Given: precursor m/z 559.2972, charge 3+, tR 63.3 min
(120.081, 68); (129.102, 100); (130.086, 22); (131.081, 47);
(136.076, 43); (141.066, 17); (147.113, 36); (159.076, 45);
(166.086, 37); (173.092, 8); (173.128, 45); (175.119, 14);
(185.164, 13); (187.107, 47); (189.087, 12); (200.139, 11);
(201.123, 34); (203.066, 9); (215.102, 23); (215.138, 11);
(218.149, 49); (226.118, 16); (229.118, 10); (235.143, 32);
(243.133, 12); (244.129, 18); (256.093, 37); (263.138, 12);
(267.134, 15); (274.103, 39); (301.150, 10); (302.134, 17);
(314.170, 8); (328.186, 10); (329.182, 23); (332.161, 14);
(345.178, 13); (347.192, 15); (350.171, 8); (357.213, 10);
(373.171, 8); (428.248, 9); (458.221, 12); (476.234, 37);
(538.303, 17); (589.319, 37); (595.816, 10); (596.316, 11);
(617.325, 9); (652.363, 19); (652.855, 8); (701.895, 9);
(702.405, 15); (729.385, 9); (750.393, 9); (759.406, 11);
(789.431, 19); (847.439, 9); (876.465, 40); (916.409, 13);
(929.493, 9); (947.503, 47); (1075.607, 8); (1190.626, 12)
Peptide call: ASDVLDKASSLIEEAK [confident, 99%]
Calculated monoisotopic mass: 1674.8676 Da | Error: +1.3 ppm | Share of listed intensity explained: 71% | Bond coverage: 14 of 15 | Species: Homo sapiens | Observed mass: 1674.870 Da | Order taken from the database: A1-S2
Fragment annotation:
147.113	y1
218.149	y2
347.192	y3
476.234	y4
589.319	y5
702.405	y6
789.431	y7
876.465	y8
947.503	y9
1075.607	y10
538.303	y10^2
1190.626	y11
595.816	y11^2
652.363	y12^2
701.895	y13^2
759.406	y14^2
159.076	b2
274.103	b3
373.171	b4
129.102	y1-H2O
130.086	y1-NH3
200.139	y2-H2O
201.123	y2-NH3
329.182	y3-H2O
458.221	y4-H2O
929.493	y9-H2O
141.066	b2-H2O
256.093	b3-H2O
131.081	a2
345.178	a4
187.107	internal-DV-CO
203.066	internal-SD
215.102	internal-DV
215.138	internal-IE-CO
229.118	internal-LD
243.133	internal-IE
244.129	internal-DK
302.134	internal-SDV
328.186	internal-DVL
357.213	internal-LDK
428.248	internal-LDKA
596.316	y11^2 13C

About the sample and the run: Biological source: Homo sapiens. Leukocyte subsets isolated from blood by positive magnetic enrichment of CD14, CD4, CD8, CD19 and CD56; quantitative proteome analysis by LC-MS/MS on a Q Exactive. Recorded for this sample: clinical group: rheumatoid arthritis; material: CD8+ T cells; method: LC-MS/MS Q Exactive. Fragmented using HCD.